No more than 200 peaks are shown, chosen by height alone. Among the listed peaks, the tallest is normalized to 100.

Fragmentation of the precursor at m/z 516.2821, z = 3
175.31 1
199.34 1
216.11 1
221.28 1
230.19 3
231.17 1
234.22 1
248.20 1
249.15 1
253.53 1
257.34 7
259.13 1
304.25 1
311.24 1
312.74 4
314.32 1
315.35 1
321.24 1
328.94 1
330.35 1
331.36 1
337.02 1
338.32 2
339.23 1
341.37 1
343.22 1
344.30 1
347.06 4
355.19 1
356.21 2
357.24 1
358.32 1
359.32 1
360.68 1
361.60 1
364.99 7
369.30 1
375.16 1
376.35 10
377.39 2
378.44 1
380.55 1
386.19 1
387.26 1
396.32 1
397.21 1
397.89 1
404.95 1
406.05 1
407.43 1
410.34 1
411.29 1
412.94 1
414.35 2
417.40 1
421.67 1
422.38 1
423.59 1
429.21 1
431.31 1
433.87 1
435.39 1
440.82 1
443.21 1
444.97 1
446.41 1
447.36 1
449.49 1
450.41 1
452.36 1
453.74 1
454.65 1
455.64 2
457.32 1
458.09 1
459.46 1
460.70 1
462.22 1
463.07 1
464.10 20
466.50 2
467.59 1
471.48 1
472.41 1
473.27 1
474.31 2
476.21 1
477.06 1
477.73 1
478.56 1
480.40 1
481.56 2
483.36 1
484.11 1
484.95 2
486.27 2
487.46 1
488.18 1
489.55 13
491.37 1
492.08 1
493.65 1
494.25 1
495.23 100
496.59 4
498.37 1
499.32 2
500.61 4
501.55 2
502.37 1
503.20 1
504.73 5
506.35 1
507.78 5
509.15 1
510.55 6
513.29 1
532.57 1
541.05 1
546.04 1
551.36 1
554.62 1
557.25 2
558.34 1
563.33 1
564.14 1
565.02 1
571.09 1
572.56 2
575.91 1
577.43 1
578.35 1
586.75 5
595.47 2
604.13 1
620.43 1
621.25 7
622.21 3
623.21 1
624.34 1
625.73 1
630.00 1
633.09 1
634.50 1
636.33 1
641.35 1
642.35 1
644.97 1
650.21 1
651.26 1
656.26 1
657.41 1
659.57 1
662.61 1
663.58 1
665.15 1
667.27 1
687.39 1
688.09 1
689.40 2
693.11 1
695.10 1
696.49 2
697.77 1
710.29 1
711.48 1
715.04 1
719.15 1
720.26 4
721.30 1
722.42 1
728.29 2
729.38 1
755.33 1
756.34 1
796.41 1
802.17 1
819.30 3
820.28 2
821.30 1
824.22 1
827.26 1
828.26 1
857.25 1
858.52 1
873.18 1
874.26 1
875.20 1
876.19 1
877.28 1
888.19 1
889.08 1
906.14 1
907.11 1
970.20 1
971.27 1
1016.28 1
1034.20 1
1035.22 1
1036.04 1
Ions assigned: 376.35 y1 +K[TMT6plex] | 257.34 y2++ +H | 728.29 y4 +SQ | 464.10 y6++ +VV | 621.25 b3 +[TMT6plex]-EM[Oxidation]D | 720.26 b4 +V | 819.30 b5 +V | 495.23 y2-H2O | 377.39 y1 isotope | 622.21 b3 isotope | 721.30 b4 isotope | 729.38 y4 isotope | 820.28 b5 isotope
Sequence: [TMT6plex]-EM[Oxidation]DVVSQHK[TMT6plex] [very strong]
PTMs: a TMT 6/10/11-plex tag on the N-terminus, oxidation on M2 and a TMT 6/10/11-plex tag on K9
Molecular formula: C60[13C]8H113N15[15N]2O21S
Monoisotopic mass: 1545.8227 Da
Error: +1.2 ppm
Intensity explained: 50%
Cleavages seen: 5 of 8
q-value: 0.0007
Observed mass: 1545.824 Da
Residues the ladder does not order: E1-D3, S6-Q7

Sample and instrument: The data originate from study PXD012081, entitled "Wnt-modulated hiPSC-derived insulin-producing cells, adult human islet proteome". The sample derives from Homo sapiens. Experimental condition: run type: fraction series; material: hiPSC-derived pancreatic endocrine cells and adult pancreatic islets (mixed in TMT pool); extract: basic pH reversed-phase peptide fraction. Protein cleavage by trypsin. The measurements used Orbitrap Fusion as the mass spectrometer and CID for fragmentation. Fragment tolerance: 0.5 m/z.